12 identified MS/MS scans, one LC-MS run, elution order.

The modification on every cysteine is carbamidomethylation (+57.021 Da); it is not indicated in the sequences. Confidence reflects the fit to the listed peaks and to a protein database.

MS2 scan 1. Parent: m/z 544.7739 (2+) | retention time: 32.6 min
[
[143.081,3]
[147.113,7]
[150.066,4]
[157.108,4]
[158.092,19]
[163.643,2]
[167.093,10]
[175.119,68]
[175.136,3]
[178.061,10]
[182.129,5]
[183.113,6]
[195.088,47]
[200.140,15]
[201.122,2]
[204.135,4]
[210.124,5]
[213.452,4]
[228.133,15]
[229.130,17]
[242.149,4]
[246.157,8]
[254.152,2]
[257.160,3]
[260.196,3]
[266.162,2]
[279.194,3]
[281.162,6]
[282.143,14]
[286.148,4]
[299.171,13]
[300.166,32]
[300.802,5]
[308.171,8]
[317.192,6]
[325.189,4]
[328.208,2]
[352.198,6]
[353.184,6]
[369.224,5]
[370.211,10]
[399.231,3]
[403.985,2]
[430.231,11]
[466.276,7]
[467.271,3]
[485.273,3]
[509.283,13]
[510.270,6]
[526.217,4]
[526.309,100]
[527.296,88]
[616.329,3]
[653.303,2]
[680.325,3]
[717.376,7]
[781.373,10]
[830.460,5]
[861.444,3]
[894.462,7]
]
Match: GHITGIDM[Oxidation]TK, 90%
Cleavages seen: 4 of 9 | Observed mass: 1087.533 Da
Assignments:
y1	147.11
a2	167.09
b2	195.09
b6-H2O^2	281.16
b3	308.17
y6-CH4SO	616.33
y6	680.33
y7-CH4SO	717.38
y7	781.37
y8-CH4SO	830.46
y8	894.46

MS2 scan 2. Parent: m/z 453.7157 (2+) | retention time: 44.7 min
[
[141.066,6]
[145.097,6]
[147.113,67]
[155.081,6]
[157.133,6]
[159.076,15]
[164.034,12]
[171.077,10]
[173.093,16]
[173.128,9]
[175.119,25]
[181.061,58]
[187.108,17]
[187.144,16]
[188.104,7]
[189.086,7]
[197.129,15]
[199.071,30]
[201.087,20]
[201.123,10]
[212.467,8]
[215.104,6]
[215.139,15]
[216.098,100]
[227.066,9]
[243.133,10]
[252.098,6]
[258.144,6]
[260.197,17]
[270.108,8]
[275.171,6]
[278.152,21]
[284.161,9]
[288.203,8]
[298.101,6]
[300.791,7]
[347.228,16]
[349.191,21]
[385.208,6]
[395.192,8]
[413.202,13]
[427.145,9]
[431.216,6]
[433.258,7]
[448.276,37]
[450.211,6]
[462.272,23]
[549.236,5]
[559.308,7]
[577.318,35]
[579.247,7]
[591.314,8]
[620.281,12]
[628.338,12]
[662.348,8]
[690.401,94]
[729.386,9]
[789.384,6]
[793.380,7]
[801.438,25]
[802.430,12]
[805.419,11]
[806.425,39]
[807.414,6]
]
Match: EDAELAMK, 99%
Cleavages seen: 6 of 7 | Observed mass: 905.417 Da
Assignments:
y1	147.11
b2-H2O	227.07
y2	278.15
b3-H2O	298.10
y3	349.19
b4-H2O	427.15
y4	462.27
y5	591.31
y6	662.35

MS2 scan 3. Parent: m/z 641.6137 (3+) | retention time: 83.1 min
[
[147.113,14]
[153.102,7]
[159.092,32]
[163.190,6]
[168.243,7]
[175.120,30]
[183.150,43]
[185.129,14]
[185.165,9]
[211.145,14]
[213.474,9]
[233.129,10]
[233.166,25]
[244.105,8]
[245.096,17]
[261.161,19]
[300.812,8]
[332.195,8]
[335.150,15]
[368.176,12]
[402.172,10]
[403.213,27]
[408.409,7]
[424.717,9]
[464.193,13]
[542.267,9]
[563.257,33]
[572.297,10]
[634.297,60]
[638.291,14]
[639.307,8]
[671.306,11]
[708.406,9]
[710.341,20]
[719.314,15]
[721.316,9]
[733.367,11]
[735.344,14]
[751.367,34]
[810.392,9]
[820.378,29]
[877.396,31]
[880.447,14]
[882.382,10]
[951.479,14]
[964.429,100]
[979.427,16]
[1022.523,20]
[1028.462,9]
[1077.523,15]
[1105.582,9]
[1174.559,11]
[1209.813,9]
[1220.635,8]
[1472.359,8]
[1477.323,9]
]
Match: M[Oxidation]SPPLEASDPYSNDPMR, 90%
Cleavages seen: 7 of 16 | Observed mass: 1921.819 Da
Assignments:
y1	175.12
y3	403.21
b5	542.27
b6	671.31
y6	719.31
y7	882.38
y8	979.43
Looks chimeric with: IFAAGLASGANYK/2 at m/z 641.84, with y1 147.11, b2 261.16, b3 332.20, y6 639.31, y9 880.45, y11 1022.52

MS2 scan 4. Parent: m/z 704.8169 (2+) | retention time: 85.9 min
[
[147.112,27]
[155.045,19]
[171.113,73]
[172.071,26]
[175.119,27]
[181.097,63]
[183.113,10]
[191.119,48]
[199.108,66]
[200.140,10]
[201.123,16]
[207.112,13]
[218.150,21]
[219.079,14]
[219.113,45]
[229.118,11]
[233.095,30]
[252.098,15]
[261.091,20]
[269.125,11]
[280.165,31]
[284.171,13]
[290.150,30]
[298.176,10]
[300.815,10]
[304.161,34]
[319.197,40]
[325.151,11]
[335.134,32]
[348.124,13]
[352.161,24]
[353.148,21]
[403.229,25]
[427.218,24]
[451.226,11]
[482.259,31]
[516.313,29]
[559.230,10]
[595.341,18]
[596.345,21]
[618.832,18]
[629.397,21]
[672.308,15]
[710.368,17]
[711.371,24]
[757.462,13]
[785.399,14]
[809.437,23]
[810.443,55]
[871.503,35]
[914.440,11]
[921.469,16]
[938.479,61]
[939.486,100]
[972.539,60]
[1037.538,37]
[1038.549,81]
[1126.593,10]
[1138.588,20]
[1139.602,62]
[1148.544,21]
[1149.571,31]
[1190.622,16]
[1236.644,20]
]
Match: MESFELLCDHK, 90%
Cleavages seen: 8 of 10 | Observed mass: 1407.619 Da
Assignments:
y1	147.11
a2	233.10
b2	261.09
y2	284.17
b3	348.12
y4	559.23
y5	672.31
y6	785.40
y7	914.44
y9	1148.54
Looks chimeric with: AFAM[Oxidation]TNQILVER/2 at m/z 704.87, with y1 175.12, b2 219.11, b3 290.15, y2 304.16, y3 403.23, y4 516.31, y5 629.40, y6 757.46, y7 871.50, y10 1190.62

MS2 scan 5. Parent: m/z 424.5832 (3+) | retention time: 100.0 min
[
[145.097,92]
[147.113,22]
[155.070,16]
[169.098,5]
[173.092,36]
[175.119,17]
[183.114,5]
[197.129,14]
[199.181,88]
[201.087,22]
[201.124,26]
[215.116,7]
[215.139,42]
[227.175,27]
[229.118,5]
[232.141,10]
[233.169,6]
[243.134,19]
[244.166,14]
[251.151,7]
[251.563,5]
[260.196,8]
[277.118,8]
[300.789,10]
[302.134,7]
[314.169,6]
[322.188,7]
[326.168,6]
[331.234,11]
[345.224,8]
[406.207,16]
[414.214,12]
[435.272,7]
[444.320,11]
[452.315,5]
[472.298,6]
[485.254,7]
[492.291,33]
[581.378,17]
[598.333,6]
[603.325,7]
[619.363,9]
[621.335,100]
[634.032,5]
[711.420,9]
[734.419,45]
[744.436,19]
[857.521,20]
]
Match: TAEILYHLALK, 99%
Cleavages seen: 9 of 10 | Observed mass: 1270.728 Da
Assignments:
a2	145.10
y1	147.11
b2	173.09
y2	260.20
b3	302.13
internal-AEI	314.17
internal-HLA	322.19
y3	331.23
internal-LYH	414.21
internal-HLAL	435.27
y4	444.32
y5	581.38
y6	744.44
y7	857.52
Looks chimeric with: ILEFLGR/2 at m/z 424.26, with y1 175.12, b2 227.18, y2 232.14, y3 345.22, y4 492.29, y5 621.34, y6 734.42

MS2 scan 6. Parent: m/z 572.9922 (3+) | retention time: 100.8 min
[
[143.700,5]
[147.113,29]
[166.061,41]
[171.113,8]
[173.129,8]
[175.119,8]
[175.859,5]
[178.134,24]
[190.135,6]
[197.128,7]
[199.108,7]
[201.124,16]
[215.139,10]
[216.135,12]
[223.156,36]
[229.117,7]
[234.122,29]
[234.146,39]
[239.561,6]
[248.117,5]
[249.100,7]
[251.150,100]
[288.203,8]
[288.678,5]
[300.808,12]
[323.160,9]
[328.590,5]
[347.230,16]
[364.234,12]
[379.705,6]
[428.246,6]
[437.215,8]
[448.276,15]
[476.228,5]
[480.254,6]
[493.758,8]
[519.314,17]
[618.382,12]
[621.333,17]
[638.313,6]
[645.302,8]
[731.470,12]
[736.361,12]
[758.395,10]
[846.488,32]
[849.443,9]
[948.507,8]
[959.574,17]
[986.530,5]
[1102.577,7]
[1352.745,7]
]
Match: LHLEQHLDLVATLSK, 99%
Cleavages seen: 12 of 14 | Observed mass: 1715.955 Da
Assignments:
y1	147.11
internal-VA	171.11
internal-LS-CO	173.13
internal-TL-H2O	197.13
internal-LS	201.12
internal-TL	215.14
y2-H2O	216.14
a2	223.16
internal-LD	229.12
y2	234.15
b2	251.15
y3	347.23
b3	364.23
b6^2	379.71
y4	448.28
b8^2	493.76
y5	519.31
y6	618.38
b5	621.33
y7	731.47
b6	758.40
y8	846.49
y9	959.57
b12-H2O	1352.75

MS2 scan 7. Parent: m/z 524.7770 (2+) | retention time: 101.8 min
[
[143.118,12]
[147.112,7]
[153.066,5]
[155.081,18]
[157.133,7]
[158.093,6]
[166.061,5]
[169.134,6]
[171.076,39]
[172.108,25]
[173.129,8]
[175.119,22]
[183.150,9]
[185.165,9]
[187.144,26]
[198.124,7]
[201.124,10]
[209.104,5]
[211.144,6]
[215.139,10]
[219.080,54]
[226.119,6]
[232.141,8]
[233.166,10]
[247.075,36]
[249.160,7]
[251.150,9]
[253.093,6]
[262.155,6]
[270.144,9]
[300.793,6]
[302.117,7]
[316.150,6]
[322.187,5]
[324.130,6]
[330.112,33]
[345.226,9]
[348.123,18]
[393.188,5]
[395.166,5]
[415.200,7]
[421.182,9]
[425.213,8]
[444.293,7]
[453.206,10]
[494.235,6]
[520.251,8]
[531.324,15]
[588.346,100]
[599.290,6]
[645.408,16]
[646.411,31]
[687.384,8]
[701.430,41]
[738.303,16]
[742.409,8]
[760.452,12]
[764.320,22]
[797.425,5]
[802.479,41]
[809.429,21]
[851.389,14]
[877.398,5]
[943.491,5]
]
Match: DMTLGSVLGR, 99%
Cleavages seen: 8 of 9 | Observed mass: 1047.539 Da
Assignments:
y1-NH3	158.09
y1	175.12
internal-TL-CO	187.14
internal-TL	215.14
a2	219.08
y2	232.14
b2	247.08
b3-H2O	330.11
y3	345.23
b3	348.12
y4	444.29
y5	531.32
y6	588.35
y7	701.43
y8	802.48

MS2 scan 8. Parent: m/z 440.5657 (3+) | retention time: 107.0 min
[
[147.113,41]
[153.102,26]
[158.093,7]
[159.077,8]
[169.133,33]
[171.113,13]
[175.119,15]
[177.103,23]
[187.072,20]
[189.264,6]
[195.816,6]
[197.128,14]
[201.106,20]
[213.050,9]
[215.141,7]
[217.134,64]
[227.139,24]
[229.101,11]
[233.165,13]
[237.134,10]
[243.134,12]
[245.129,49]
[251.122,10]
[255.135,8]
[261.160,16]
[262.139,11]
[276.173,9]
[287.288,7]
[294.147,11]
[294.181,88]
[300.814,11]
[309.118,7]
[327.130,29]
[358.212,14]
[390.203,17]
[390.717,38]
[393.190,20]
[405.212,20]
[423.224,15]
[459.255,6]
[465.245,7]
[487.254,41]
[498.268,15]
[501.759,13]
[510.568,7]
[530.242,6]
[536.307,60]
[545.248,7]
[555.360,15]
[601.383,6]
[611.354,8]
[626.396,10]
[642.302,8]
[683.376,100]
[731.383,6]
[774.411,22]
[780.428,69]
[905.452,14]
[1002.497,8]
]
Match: LGFPMYLHVDK, 90%
Cleavages seen: 8 of 10 | Observed mass: 1318.675 Da
Assignments:
y1	147.11
b2-H2O	153.10
b2	171.11
y2	262.14
y4	498.27
y8^2	501.76
y5	611.35
y6	774.41
y7	905.45
y8	1002.50

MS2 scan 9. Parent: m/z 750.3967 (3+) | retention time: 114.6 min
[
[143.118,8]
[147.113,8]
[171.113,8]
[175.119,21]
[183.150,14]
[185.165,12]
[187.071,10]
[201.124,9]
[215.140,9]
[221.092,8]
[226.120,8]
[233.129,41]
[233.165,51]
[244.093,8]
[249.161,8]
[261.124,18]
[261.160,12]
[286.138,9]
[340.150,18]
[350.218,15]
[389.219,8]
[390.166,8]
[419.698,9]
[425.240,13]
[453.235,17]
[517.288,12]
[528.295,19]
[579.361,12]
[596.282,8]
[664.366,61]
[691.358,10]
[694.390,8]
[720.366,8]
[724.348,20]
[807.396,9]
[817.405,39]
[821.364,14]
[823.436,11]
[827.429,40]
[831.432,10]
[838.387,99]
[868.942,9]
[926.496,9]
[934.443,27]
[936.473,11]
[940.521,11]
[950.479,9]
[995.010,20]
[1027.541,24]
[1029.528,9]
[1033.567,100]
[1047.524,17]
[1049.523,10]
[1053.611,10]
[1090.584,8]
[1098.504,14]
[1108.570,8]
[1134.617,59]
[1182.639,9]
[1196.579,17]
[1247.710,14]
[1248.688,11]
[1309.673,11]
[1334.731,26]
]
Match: FLGYTEKDIELLYPYKEK, 90%
Cleavages seen: 7 of 17 | Observed mass: 2248.168 Da
Assignments:
y1	147.11
a2	233.17
b2	261.16
internal-PYK	389.22
y5	664.37
y6	827.43
y7	940.52
y16^2	995.01
b9-H2O	1049.52
y8	1053.61
y9	1182.64
b10	1196.58
b11	1309.67

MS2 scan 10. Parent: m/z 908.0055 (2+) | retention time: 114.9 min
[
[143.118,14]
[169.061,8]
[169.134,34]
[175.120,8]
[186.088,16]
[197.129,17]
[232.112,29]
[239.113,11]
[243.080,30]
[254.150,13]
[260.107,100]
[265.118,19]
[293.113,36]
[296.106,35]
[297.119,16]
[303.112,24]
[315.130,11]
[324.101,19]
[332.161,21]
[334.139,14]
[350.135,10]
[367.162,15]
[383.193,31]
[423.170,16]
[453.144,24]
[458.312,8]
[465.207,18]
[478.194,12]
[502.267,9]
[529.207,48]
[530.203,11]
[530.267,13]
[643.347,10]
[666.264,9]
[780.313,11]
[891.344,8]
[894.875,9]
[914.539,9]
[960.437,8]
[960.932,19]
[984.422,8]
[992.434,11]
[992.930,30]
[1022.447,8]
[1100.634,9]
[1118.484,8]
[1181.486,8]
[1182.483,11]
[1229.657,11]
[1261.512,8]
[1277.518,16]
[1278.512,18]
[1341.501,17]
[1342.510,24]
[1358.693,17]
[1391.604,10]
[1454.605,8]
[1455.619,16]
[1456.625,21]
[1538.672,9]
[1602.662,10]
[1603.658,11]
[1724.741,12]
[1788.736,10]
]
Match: KVTKEEWDVIEGLIR, 90%
Cleavages seen: 5 of 14 | Observed mass: 1813.996 Da
Assignments:
y1	175.12
y4	458.31
y8	914.54
y10	1229.66
y11	1358.69

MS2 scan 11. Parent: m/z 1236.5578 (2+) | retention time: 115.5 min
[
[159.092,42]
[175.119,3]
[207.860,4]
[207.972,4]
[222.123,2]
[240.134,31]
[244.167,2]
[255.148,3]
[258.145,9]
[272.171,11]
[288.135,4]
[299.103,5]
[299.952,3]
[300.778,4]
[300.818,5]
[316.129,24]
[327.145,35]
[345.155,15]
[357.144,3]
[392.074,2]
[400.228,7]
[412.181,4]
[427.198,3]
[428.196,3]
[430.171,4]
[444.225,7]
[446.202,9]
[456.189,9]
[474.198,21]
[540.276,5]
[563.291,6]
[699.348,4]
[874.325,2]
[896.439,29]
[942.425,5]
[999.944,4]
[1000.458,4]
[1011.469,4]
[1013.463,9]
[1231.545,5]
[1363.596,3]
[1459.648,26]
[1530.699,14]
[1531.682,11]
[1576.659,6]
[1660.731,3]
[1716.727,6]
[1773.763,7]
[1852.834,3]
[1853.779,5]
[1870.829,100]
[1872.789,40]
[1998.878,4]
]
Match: GTWEKPGGEAPMGYDFWYQPR, 99%
Cleavages seen: 14 of 20 | Observed mass: 2471.101 Da
Assignments:
imm(W)	159.09
y1	175.12
internal-EK-H2O	240.13
y2-NH3	255.15
internal-EK	258.15
y2	272.17
internal-TW	288.14
internal-WE	316.13
b3-H2O	327.15
b3	345.16
y3	400.23
internal-PGGEA	412.18
internal-WEK	444.23
a4	446.20
b4-H2O	456.19
b4	474.20
y4	563.29
b6	699.35
y6	896.44
b9	942.43
y17^2	999.94
y7	1011.47
b10	1013.46
y9	1231.55
y11	1459.65
y12	1530.70
b15	1576.66
y14	1716.73
y15	1773.76
y16-H2O	1852.83
y16-NH3	1853.78
y16	1870.83
y17	1998.88

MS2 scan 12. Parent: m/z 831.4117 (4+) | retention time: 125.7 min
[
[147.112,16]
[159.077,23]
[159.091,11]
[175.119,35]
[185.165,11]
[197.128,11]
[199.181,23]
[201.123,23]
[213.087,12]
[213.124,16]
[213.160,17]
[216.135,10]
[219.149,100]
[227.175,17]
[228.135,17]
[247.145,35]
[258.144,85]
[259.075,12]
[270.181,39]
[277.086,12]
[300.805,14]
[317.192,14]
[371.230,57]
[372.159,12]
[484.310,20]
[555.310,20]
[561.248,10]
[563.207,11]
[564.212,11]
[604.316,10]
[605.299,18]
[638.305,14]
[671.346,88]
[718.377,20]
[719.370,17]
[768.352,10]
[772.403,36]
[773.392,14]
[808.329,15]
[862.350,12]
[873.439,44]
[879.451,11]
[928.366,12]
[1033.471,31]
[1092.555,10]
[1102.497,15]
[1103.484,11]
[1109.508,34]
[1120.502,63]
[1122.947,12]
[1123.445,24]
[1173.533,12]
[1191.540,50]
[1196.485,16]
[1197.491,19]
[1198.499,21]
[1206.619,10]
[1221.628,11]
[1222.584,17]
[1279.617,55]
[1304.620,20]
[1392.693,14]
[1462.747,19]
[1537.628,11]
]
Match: SAVLISSKPGCFVAGADINMLASCTTPQEAAR, 90%
Cleavages seen: 13 of 31 | Observed mass: 3321.618 Da
Assignments:
b2	159.08
y1	175.12
internal-VL-CO	185.17
internal-LI-CO	199.18
internal-IS	201.12
internal-VL	213.16
internal-SK	216.14
internal-FV-CO	219.15
internal-LI	227.18
internal-IN	228.14
internal-FV	247.15
b3	258.14
y3	317.19
b4	371.23
b5	484.31
internal-PGCFV	561.25
y6	671.35
y7	772.40
y8	873.44
y9	1033.47
y10-H2O	1102.50
y10-NH3	1103.48
y10	1120.50
y11-H2O	1173.53
y11	1191.54
y12	1304.62

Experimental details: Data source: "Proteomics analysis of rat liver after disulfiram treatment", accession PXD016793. The sample is from Rattus norvegicus. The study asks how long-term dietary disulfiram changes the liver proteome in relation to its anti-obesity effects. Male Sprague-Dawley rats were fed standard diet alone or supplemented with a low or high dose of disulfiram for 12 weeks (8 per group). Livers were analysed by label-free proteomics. Sample details: strain: Sprague-Dawley; material: liver; treatment: disulfiram; dose: 100 mg/kg body weight; medium: standard diet; time: 12 weeks. Digest: trypsin. Spectra were acquired by HCD fragmentation; the instrument was Q Exactive.